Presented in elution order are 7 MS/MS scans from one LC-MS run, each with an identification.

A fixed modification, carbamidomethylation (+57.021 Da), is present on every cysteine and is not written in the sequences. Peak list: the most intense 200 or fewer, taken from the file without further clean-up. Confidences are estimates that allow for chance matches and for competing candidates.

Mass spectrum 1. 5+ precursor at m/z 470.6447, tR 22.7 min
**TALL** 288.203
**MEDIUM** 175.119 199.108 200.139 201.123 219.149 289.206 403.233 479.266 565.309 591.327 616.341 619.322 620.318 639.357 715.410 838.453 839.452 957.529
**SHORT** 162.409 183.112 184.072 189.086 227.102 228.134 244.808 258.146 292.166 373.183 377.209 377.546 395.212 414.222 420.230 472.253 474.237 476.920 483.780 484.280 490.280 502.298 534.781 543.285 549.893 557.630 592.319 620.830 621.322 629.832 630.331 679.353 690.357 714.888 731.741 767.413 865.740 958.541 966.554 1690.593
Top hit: FVRSEASGSGLEYKAQHVDLR 0.99
Chemical formula: C102H161N31O33
Calculated mass: 2348.1873 Da
Error: -0.1 ppm
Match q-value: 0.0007
Source protein: Bryoporin isoform X1 (LOC106607309, A0A1S3S5K1)
Neutral mass: 2348.187 Da
Residues whose order the peaks leave open: F1-S4, S7-S9, G10-L11
What each peak is: y1 = 175.119 | int. KA = 200.139 | a2 = 219.149 | int. SGL = 258.146 | y2 = 288.203 | y2 13C = 289.206 | int. YK = 292.166 | int. RSE = 373.183 | y9+++ = 377.209 | y9+++ 13C = 377.546 | y3 = 403.233 | int. VRSE = 472.253 | y12+++ = 476.920 | y8++ = 483.780 | y8++ 13C = 484.280 | b4 = 490.280 | y4 = 502.298 | y9++ = 565.309 | a5 = 591.327 | b5 = 619.322 | y10-H2O++ = 620.830 | y10++ = 629.832 | y10++ 13C = 630.331 | y5 = 639.357 | b6 = 690.357 | y12++ = 714.888 | y6 = 767.413 | y7 = 838.453 | y7 13C = 839.452 | y8 = 966.554

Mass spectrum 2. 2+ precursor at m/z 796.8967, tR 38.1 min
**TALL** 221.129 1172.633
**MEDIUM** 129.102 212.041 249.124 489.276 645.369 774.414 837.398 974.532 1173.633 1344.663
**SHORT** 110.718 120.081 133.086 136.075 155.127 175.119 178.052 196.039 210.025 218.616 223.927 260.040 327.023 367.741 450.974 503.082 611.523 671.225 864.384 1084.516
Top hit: TFGDPTTVEGVSLNR 0.99
Chemical formula: C68H109N19O25
Calculated mass: 1591.7842 Da
Error: -3.4 ppm
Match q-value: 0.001
Source protein: Phospholipid-transporting ATPase (LOC106572087, A0A1S3ME87)
Neutral mass: 1591.779 Da
Residues whose order the peaks leave open: T1-F2, G3-D4, P5-T6, T7-V8, G10-V11, S12-N14
What each peak is: immonium F = 120.081 | y1 = 175.119 | a2 = 221.129 | b2 = 249.124 | y4 = 489.276 | y6 = 645.369 | y7 = 774.414 | y9 = 974.532 | y11 = 1172.633 | y11 13C = 1173.633 | y13 = 1344.663

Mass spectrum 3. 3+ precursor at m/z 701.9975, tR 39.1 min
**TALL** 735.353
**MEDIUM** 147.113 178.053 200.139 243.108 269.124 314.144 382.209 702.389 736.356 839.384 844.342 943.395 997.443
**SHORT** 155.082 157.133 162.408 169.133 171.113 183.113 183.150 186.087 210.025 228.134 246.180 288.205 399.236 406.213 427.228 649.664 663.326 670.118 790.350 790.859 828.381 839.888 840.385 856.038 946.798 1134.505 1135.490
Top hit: AGANIVGINCHFDPMTCVK 0.90
Chemical formula: C89H142N26O27S3
Calculated mass: 2102.9700 Da
Error: +0.3 ppm
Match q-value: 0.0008
Source protein: Betaine--homocysteine S-methyltransferase 1 (bhmt, B5DGE7)
Neutral mass: 2102.971 Da
Residues whose order the peaks leave open: A1-N4, V6-C10, F12-D13, P14-T16
What each peak is: y1 = 147.113 | int. GI = 171.113 | int. AN = 186.087 | int. NI-CO = 200.139 | int. NI = 228.134 | int. GAN = 243.108 | y2 = 246.180 | b4 = 314.144 | a5 = 399.236 | y3 = 406.213 | b5 = 427.228 | y6 = 735.353 | y6 13C = 736.356 | b15-H2O++ = 790.350 | y14++ = 839.384 | y14++ 13C = 839.888 | y14++ 13C2 = 840.385 | y8 = 997.443 | y9 = 1134.505

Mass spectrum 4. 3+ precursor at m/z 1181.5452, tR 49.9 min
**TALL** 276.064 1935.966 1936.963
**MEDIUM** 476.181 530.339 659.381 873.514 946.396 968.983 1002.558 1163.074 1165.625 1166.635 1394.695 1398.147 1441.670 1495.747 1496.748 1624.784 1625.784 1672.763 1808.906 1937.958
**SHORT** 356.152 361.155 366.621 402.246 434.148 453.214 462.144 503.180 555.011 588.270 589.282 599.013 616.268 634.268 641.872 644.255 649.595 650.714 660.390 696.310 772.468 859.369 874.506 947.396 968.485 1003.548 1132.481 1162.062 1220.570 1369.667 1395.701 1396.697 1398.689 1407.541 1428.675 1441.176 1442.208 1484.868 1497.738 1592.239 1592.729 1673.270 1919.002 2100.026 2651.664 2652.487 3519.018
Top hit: TVCDWSGWIDSHYPTIETGGDYETIENIRK 0.90
Chemical formula: C156H228N40O53S
Calculated mass: 3541.6096 Da
Error: +1.2 ppm
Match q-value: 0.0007
Source protein: LOW QUALITY PROTEIN: mucin-2 (LOC106592222, A0ABM3CDV4)
Neutral mass: 3541.614 Da
Residues whose order the peaks leave open: T1-C3, S6-D10, S11-Y13, P14-I16, G19-D21, N27-K30
What each peak is: b3 = 361.155 | int. CDW = 462.144 | b4 = 476.181 | y4 = 530.339 | b5-H2O = 644.255 | y5 = 659.381 | y5 13C = 660.390 | y6 = 772.468 | y7 = 873.514 | y17++ = 968.485 | y17++ 13C = 968.983 | y8 = 1002.558 | y20++ = 1162.062 | y9 = 1165.625 | y9 13C = 1166.635 | y12 = 1394.695 | y12 13C = 1395.701 | y12 13C2 = 1396.697 | y25++ = 1441.176 | y25++ 13C = 1441.670 | y13 = 1495.747 | y13 13C = 1496.748 | y14 = 1624.784 | y14 13C = 1625.784 | y17 = 1935.966 | y17 13C = 1936.963 | y17 13C2 = 1937.958

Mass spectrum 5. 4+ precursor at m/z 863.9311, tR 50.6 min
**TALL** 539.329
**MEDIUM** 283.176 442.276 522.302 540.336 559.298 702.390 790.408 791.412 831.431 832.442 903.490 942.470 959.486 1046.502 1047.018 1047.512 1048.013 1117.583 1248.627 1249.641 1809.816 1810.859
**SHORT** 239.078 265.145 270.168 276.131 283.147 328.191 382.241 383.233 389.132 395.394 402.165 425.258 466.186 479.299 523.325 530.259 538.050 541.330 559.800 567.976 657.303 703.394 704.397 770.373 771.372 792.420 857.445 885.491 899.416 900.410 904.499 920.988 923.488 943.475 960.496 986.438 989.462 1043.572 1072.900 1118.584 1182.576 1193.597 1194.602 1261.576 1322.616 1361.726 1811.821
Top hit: FLKSGDAAIVDMIPGKPMCVESFQEYPPLGR 0.90
Chemical formula: C155H242N38O45S3
Calculated mass: 3451.6978 Da
Error: -0.7 ppm
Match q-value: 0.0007
Neutral mass: 3451.695 Da
Residues whose order the peaks leave open: F1-A8, V10-D11, P14-K16, P17-E21, S22-F23, P28-R31
What each peak is: y5++ = 270.168 | int. PGK = 283.176 | int. PMC = 389.132 | y4 = 442.276 | y5-NH3 = 522.302 | y5 = 539.329 | y5 13C = 540.336 | b11++ = 559.298 | b11++ 13C = 559.800 | y6 = 702.390 | y6 13C = 703.394 | y6 13C2 = 704.397 | b8 = 790.408 | b8 13C = 791.412 | b8 13C2 = 792.420 | y7 = 831.431 | y7 13C = 832.442 | b9-H2O = 885.491 | b9 = 903.490 | b9 13C = 904.499 | y8-NH3 = 942.470 | y8-NH3 13C = 943.475 | y8 = 959.486 | y8 13C = 960.496 | y17-NH3++ = 989.462 | y18++ = 1046.502 | b11 = 1117.583 | b11 13C = 1118.584 | y10 = 1193.597 | b12 = 1248.627 | b12 13C = 1249.641 | b13 = 1361.726 | y15 = 1809.816

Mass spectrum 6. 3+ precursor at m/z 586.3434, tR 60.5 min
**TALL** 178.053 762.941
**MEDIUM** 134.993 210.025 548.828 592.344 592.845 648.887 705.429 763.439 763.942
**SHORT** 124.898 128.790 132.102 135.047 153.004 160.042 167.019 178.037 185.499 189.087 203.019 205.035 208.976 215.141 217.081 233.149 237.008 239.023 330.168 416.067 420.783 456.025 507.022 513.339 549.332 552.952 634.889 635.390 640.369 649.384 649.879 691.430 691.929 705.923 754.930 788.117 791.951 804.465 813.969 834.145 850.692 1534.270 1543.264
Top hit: RLELVTRIDSLLDTL 0.90
Chemical formula: C77H137N21O25
Calculated mass: 1756.0094 Da
Error: -0.6 ppm
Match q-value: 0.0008
Neutral mass: 1756.008 Da
Residues whose order the peaks leave open: R1-D9
What each peak is: y1 = 132.102 | y2-H2O = 215.141 | y2 = 233.149 | y3-H2O = 330.168 | b9++ = 548.828 | b9++ 13C = 549.332 | b10++ = 592.344 | b10++ 13C = 592.845 | b11-NH3++ = 640.369 | b11++ = 648.887 | b11++ 13C = 649.384 | b12++ = 705.429 | b13++ = 762.941 | b13++ 13C = 763.439 | b13++ 13C2 = 763.942 | y14-H2O++ = 791.951 | b14-H2O++ = 804.465

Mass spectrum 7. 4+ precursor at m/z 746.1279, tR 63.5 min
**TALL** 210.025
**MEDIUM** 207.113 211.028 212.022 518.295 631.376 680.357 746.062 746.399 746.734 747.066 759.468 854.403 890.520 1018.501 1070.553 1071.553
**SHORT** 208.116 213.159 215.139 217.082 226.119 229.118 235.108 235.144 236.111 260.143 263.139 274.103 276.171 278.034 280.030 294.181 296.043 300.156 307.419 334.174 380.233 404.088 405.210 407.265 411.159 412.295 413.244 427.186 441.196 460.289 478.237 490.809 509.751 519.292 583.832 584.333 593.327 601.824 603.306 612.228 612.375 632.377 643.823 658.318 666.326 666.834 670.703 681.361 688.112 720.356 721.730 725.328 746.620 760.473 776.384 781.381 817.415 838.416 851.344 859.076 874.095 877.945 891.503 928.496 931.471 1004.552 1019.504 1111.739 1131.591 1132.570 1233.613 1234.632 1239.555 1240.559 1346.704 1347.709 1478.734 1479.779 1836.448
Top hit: SFKDENEEFLKALVEAISNHSADLFK 0.99
Chemical formula: C134H205N33O44
Calculated mass: 2980.4818 Da
Error: +0.2 ppm
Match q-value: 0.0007
Source protein: Guanylate-binding protein 1 (LOC106582502, A0A1S3P0S8)
Neutral mass: 2980.482 Da
Residues whose order the peaks leave open: S1-F2, K3-D4, E5-L10, K11-L13, E15-A16, A22-D23, F25-K26
What each peak is: a2 = 207.113 | a2 13C = 208.116 | b2 = 235.108 | int. SAD = 274.103 | y2-H2O = 276.171 | y2 = 294.181 | int. VEA = 300.156 | y3 = 407.265 | int. HSAD = 411.159 | int. KALV = 412.295 | int. FLKA = 460.289 | b4 = 478.237 | y9++ = 509.751 | y5 = 593.327 | y12++ = 666.326 | y12++ 13C = 666.834 | y6 = 680.357 | y6 13C = 681.361 | b13++ = 776.384 | y7 = 817.415 | b23+++ = 859.076 | y8 = 931.471 | y9 = 1018.501 | y9 13C = 1019.504 | y10 = 1131.591 | b10 = 1239.555 | b10 13C = 1240.559
Apparently also in the isolation window: LDLAGRDLTDYLMKILTER, charge 3, m/z 746.07; its peaks: b2 = 229.118 | y3 = 405.210 | y4 = 518.295 | y5 = 631.376 | y6 = 759.468 | b10 = 1070.553 | b11 = 1233.613 | b12 = 1346.704

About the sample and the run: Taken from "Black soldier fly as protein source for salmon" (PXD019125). Species sampled: Salmo salar. Experimental condition: material: skin mucus; time: 7 weeks of feeding. Protease: trypsin. Peptides were fragmented with HCD and the spectra were recorded on Q Exactive.